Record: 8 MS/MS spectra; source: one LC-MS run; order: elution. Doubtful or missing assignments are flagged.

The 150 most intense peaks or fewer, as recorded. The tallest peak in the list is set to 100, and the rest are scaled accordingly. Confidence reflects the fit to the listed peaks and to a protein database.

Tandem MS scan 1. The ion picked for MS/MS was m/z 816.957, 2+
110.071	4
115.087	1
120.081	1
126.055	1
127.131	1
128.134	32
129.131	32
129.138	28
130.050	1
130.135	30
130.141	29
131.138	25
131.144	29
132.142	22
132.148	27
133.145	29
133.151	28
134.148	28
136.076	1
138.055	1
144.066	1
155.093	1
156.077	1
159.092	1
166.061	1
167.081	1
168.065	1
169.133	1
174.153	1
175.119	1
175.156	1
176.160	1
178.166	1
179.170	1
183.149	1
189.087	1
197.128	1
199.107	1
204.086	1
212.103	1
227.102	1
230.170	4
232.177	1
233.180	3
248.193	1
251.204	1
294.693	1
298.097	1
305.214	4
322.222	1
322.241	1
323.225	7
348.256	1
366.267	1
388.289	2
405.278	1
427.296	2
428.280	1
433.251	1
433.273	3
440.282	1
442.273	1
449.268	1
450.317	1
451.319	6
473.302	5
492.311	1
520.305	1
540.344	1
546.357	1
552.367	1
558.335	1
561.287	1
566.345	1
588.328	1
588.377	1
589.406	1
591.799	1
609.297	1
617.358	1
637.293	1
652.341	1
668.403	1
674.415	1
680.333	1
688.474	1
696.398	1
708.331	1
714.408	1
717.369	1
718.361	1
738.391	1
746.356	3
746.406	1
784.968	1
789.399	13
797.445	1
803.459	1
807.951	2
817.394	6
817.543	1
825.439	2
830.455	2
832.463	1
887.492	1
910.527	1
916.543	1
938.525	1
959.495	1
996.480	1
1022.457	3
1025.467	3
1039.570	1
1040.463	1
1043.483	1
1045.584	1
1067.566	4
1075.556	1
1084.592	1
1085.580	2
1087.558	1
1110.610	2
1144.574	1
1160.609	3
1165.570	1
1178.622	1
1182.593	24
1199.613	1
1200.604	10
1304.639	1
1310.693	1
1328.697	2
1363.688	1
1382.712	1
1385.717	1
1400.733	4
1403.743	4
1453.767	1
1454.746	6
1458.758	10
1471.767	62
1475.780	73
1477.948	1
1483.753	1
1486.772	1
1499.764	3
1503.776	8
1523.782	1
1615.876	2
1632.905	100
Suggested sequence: (tmtpro)-QLQELEDK(tmtpro) plus a sodium ion in place of a proton (+21.982 Da), site not determined - 0.40
Annotation: 451.319 = y1, 566.345 = y2, 717.369 = y3, 830.455 = y4, 959.495 = y5, 1087.558 = y6, 433.273 = b1, 546.357 = b2, 674.415 = b3, 803.459 = b4, 916.543 = b5, 1067.566 = b6, 1182.593 = b7, 1165.570 = b7-NH3, 405.278 = a1, 1039.570 = a6, 807.951 = precursor-H2O²⁺, 1632.905 = precursor, 305.214 = intact tag, 127.131 = tag reporter, 128.134 = tag reporter, 129.131 = tag reporter, 129.138 = tag reporter, 130.135 = tag reporter, 130.141 = tag reporter, 131.138 = tag reporter, 131.144 = tag reporter, 132.142 = tag reporter, 132.148 = tag reporter, 133.145 = tag reporter, 133.151 = tag reporter, 134.148 = tag reporter

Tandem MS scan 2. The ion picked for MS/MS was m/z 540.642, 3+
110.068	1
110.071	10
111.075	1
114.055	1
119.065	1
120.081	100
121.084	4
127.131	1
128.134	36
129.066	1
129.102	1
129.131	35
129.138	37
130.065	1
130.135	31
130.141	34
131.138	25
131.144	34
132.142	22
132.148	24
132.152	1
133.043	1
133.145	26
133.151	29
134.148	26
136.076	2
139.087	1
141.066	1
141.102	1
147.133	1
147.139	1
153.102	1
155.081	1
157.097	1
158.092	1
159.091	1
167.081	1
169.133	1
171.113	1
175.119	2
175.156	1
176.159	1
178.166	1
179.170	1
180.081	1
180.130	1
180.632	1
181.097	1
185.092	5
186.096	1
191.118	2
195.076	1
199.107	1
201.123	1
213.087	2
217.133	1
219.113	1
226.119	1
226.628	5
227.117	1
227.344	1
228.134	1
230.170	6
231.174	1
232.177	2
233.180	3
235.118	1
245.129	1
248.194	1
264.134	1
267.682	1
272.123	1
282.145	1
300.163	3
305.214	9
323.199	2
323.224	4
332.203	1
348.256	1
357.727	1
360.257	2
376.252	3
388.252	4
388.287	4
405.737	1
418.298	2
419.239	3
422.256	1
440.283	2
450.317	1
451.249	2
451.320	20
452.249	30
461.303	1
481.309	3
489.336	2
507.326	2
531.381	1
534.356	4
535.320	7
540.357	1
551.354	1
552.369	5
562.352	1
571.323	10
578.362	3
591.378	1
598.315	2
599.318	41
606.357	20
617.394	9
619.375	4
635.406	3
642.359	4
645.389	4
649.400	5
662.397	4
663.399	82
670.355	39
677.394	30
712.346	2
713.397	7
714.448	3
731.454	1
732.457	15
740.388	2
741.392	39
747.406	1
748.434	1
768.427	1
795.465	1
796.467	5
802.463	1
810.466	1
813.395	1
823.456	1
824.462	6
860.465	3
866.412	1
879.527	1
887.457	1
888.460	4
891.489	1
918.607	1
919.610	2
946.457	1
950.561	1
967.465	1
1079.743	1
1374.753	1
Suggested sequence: (tmtpro)-M(ox)FAAFPT(-h2o)TK(tmtpro) - 0.75; or (tmtpro)-M(ox)FAAFPTT(-h2o)K(tmtpro) - 0.15
Annotation, taking the likeliest candidate: 451.320 = y1, 552.369 = y2, 635.406 = y3, 732.457 = y4, 879.527 = y5, 950.561 = y6, 452.249 = b1, 599.318 = b2, 670.355 = b3, 741.392 = b4, 888.460 = b5, 534.356 = y2-H2O, 267.682 = y2-H2O²⁺, 617.394 = y3-H2O, 714.448 = y4-H2O, 357.727 = y4-H2O²⁺, 535.320 = b2-CH4SO, 606.357 = b3-CH4SO, 677.394 = b4-CH4SO, 824.462 = b5-CH4SO, 571.323 = a2, 642.359 = a3, 713.397 = a4, 860.465 = a5, 153.102 = internal PT(-h2o)-CO, 157.097 = internal T(-h2o)T-CO, 167.081 = internal T(-h2o)T-H2O, 181.097 = internal PT(-h2o), 185.092 = internal T(-h2o)T, 191.118 = internal FA-CO, 217.133 = internal FP-CO, 219.113 = internal FA, 245.129 = internal FP, 264.134 = internal PT(-h2o)T-H2O, 282.145 = internal PT(-h2o)T, 120.081 = Imm-F, 305.214 = intact tag, 127.131 = tag reporter, 128.134 = tag reporter, 129.131 = tag reporter, 129.138 = tag reporter, 130.135 = tag reporter, 130.141 = tag reporter, 131.138 = tag reporter, 131.144 = tag reporter, 132.142 = tag reporter, 132.148 = tag reporter, 132.152 = tag reporter, 133.145 = tag reporter, 133.151 = tag reporter, 134.148 = tag reporter, 121.084 = Imm-F+i, 186.096 = internal T(-h2o)T+i

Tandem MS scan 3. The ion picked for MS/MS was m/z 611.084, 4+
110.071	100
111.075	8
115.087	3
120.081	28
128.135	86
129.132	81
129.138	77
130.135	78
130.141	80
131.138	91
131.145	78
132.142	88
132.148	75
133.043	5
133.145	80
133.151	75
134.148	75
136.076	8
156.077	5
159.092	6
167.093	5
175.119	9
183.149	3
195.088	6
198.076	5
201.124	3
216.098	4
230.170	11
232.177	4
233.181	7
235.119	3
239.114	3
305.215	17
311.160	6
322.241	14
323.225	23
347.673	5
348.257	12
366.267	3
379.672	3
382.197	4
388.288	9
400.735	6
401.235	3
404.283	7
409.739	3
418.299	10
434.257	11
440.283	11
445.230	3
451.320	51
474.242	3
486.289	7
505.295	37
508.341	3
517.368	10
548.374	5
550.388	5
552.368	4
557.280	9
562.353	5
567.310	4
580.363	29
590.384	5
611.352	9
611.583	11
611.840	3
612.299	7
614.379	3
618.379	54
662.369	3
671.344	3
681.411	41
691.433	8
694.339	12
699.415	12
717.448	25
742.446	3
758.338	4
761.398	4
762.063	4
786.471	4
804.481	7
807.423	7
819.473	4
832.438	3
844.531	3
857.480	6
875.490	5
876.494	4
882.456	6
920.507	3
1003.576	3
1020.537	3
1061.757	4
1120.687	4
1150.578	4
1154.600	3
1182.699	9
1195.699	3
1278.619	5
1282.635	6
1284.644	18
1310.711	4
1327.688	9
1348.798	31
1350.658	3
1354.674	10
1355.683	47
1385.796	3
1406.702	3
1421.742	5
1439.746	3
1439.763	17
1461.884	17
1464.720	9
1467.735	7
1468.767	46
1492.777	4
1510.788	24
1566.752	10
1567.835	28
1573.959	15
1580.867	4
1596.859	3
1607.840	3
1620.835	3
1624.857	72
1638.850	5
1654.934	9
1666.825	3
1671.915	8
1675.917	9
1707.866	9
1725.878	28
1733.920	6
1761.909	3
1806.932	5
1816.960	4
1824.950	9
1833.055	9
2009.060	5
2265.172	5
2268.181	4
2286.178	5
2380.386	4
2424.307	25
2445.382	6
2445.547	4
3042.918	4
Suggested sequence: (tmtpro)-EAIVSQAEEAIVGHTEK(tmtpro) and a sodium ion in place of a proton (+21.982 Da), position not fixed by the fragments - 0.90
Annotation: 451.320 = y1, 580.363 = y2, 681.411 = y3, 409.739 = y4²⁺, 875.490 = y5, 434.257 = b1, 505.295 = b2, 618.379 = b3, 717.448 = b4, 804.481 = b5, 1003.576 = b7, 1154.600 = b8, 1354.674 = b10, 562.353 = y2-H2O, 400.735 = y4-H2O²⁺, 857.480 = y5-H2O, 1806.932 = y14-NH3, 786.471 = b5-H2O, 590.384 = a3, 110.071 = Imm-H, 305.215 = intact tag, 128.135 = tag reporter, 129.132 = tag reporter, 129.138 = tag reporter, 130.135 = tag reporter, 130.141 = tag reporter, 131.138 = tag reporter, 131.145 = tag reporter, 132.142 = tag reporter, 132.148 = tag reporter, 133.145 = tag reporter, 133.151 = tag reporter, 134.148 = tag reporter, 111.075 = Imm-H+i, 401.235 = y4-H2O²⁺+i, 876.494 = y5+i

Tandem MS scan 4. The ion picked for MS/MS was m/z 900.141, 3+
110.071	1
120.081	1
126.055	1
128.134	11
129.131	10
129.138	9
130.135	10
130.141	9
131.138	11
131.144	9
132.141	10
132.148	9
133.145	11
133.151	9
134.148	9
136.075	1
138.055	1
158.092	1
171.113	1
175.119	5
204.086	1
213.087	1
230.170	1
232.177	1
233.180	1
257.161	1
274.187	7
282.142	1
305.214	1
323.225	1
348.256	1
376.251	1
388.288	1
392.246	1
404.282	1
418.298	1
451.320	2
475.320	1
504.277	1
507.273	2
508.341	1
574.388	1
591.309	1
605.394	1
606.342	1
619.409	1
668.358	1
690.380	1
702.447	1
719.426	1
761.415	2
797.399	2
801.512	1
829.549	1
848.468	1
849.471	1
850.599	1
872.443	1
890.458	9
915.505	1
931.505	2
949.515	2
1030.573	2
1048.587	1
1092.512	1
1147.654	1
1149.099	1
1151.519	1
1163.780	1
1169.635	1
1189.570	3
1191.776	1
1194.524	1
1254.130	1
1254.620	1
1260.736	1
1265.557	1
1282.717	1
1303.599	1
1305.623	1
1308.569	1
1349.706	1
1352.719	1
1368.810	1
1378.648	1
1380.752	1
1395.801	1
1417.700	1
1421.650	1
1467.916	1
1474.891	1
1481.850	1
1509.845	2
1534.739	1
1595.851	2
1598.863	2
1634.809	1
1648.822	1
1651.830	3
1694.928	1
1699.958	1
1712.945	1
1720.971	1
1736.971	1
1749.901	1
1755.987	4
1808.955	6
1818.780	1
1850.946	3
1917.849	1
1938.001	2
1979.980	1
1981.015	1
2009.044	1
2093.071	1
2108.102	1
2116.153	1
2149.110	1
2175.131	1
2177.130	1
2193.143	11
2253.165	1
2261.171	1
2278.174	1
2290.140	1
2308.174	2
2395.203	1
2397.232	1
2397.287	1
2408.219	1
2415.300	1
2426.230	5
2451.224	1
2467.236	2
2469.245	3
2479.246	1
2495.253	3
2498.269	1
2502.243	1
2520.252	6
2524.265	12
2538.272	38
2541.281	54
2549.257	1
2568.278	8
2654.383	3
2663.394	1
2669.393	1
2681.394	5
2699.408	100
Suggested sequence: no peptide assigned

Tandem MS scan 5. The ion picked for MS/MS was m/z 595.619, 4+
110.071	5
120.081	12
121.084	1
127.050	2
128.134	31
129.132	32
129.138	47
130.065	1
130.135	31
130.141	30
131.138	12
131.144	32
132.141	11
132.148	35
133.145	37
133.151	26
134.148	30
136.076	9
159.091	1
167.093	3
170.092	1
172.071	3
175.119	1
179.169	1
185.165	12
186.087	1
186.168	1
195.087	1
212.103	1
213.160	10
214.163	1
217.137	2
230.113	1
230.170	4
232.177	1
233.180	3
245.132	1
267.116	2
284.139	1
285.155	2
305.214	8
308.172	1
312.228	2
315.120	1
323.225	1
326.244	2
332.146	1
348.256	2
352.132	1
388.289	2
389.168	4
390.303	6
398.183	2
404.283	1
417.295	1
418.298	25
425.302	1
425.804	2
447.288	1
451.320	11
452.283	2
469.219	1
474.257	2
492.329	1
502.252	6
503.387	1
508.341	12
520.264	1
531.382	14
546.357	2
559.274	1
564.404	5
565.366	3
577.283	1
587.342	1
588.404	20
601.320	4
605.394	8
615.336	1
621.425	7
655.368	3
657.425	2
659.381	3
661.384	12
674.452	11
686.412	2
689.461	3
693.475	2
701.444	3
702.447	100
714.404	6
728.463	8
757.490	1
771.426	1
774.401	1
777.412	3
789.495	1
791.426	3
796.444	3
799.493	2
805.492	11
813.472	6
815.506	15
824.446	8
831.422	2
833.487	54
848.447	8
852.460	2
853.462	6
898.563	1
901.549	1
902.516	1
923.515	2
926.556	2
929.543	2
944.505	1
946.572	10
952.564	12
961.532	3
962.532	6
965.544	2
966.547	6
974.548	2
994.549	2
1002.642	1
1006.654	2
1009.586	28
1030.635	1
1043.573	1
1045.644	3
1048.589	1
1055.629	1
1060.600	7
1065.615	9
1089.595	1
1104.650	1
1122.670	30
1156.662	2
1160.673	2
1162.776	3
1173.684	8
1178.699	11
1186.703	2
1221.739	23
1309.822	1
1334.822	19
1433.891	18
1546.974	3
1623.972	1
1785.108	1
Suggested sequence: (tmtpro)-LLGNMIVIVLGHH(cam)LGK(tmtpro) - 0.75
Annotation: 451.320 = y1, 508.341 = y2, 621.425 = y3, 815.506 = y4, 952.564 = y5, 1009.586 = y6, 1122.670 = y7, 1221.739 = y8, 1334.822 = y9, 1433.891 = y10, 1546.974 = y11, 418.298 = b1, 531.382 = b2, 588.404 = b3, 702.447 = b4, 833.487 = b5, 946.572 = b6, 1045.644 = b7, 929.543 = b6-NH3, 390.303 = a1, 503.387 = a2, 674.452 = a4, 805.492 = a5, 167.093 = internal GH-CO, 172.071 = internal GN, 185.165 = internal IV-CO, 195.087 = internal GH, 213.160 = internal IV, 217.137 = internal MI-CO, 245.132 = internal MI, 285.155 = internal LGN, 308.172 = internal H(cam)L, 312.228 = internal VIV, 326.244 = internal IVI, 332.146 = internal HH(cam), 389.168 = internal GHH(cam), 502.252 = internal LGHH(cam), 110.071 = Imm-H, 305.214 = intact tag, 128.134 = tag reporter, 129.132 = tag reporter, 129.138 = tag reporter, 130.135 = tag reporter, 130.141 = tag reporter, 131.138 = tag reporter, 131.144 = tag reporter, 132.141 = tag reporter, 132.148 = tag reporter, 133.145 = tag reporter, 133.151 = tag reporter, 134.148 = tag reporter, 186.168 = internal IV-CO+i, 214.163 = internal IV+i

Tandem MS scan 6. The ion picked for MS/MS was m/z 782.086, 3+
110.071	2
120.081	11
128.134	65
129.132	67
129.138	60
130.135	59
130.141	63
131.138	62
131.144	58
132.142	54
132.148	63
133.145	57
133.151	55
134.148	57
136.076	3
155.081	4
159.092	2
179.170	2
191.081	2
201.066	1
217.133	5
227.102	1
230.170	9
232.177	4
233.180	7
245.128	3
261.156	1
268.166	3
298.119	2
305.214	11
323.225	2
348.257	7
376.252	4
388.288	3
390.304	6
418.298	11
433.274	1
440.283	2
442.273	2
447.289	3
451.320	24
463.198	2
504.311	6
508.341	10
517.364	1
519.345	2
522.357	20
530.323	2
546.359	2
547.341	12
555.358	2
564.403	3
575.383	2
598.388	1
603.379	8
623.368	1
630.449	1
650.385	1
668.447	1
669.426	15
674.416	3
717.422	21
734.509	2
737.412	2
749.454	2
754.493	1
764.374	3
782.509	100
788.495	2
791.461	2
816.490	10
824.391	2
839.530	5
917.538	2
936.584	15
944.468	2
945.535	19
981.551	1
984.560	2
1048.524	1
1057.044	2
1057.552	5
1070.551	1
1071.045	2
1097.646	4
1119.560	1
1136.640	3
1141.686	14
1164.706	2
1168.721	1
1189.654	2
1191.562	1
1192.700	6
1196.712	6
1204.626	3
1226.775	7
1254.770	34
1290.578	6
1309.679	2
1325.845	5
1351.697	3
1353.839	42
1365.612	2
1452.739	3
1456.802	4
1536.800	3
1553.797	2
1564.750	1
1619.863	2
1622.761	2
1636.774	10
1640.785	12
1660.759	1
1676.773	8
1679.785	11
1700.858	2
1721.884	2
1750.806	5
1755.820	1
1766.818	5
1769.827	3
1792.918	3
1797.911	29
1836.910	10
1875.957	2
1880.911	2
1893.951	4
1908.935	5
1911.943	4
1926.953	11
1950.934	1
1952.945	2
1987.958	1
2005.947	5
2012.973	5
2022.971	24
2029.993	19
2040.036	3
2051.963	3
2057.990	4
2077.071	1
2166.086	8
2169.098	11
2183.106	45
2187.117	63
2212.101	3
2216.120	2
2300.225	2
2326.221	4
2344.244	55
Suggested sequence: (tmtpro)-IEPFTTFFLNANDGK(tmtpro) with a sodium ion in place of a proton (+21.982 Da); the site is not settled - 0.90
Annotation: 451.320 = y1, 508.341 = y2, 944.468 = y6, 1057.552 = y7, 1204.626 = y8, 1351.697 = y9, 1452.739 = y10, 1553.797 = y11, 1700.858 = y12, 1797.911 = y13, 1926.953 = y14, 418.298 = b1, 547.341 = b2, 791.461 = b4, 1836.910 = b13, 1908.935 = y14-H2O, 390.304 = a1, 519.345 = a2, 2344.244 = precursor, 120.081 = Imm-F, 305.214 = intact tag, 128.134 = tag reporter, 129.132 = tag reporter, 129.138 = tag reporter, 130.135 = tag reporter, 130.141 = tag reporter, 131.138 = tag reporter, 131.144 = tag reporter, 132.142 = tag reporter, 132.148 = tag reporter, 133.145 = tag reporter, 133.151 = tag reporter, 134.148 = tag reporter

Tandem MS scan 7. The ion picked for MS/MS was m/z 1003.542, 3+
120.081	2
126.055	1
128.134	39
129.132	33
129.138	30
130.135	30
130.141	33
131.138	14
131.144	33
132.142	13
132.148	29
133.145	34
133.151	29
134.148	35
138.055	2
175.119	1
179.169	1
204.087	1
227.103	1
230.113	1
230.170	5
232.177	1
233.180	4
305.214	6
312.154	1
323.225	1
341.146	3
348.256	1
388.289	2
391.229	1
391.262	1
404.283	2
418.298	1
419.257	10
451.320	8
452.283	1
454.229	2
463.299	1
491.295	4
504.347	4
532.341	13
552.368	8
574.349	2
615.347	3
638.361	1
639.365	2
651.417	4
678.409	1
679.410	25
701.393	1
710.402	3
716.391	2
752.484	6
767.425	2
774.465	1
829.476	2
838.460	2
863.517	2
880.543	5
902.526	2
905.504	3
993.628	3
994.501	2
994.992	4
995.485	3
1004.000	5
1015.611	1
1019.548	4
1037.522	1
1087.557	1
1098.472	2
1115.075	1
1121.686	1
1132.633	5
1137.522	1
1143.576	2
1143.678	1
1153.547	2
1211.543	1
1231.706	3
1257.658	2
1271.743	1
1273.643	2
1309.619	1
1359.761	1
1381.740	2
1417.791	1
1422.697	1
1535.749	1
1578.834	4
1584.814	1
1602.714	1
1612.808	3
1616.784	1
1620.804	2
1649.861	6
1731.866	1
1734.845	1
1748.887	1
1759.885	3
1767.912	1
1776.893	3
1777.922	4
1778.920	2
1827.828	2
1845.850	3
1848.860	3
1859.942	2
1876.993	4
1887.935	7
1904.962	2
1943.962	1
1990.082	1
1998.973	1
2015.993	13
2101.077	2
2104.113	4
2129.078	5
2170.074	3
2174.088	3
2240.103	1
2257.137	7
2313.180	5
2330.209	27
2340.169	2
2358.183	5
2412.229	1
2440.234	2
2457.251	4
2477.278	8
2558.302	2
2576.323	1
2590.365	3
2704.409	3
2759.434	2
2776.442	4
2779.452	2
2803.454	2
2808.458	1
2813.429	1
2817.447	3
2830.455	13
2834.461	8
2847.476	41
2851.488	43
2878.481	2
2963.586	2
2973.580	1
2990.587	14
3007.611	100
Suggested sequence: unidentified

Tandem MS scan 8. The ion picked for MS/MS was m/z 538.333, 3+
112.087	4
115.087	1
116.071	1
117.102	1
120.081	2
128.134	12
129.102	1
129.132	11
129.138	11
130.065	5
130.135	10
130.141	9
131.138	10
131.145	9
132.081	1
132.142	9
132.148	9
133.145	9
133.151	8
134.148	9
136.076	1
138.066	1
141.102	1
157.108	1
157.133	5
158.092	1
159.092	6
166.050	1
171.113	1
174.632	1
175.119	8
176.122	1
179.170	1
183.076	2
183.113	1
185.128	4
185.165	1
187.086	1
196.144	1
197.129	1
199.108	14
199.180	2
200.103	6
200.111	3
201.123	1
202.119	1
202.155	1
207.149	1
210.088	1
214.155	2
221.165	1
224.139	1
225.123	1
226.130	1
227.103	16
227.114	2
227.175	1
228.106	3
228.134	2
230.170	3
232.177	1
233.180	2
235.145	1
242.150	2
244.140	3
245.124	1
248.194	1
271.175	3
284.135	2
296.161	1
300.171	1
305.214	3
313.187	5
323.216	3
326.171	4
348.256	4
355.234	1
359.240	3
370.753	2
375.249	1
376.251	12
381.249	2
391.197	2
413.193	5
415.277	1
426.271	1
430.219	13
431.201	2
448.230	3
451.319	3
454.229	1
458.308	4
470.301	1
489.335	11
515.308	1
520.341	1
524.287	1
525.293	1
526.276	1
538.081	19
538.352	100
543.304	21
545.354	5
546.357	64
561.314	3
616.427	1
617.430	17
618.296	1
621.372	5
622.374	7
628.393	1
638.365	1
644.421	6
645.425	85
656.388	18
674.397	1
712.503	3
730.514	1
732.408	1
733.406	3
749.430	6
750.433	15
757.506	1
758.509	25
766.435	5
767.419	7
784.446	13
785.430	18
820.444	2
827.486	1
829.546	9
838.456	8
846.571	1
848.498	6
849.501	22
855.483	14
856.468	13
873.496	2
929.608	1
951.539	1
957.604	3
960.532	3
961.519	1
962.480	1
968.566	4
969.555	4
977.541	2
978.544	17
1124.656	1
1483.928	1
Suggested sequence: no reliable match

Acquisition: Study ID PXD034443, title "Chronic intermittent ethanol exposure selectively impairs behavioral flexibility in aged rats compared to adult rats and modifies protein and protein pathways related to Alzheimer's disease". Origin (species): Rattus norvegicus. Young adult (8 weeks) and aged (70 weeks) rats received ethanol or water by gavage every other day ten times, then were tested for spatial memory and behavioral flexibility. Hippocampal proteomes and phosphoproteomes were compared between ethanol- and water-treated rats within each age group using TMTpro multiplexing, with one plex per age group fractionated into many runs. The sample: material: hippocampus; time: aged (70 weeks old at start); tmt mix: ethanol gavage and water gavage rats; fraction: 18. The proteins were cleaved with trypsin. The data come from Q Exactive HF.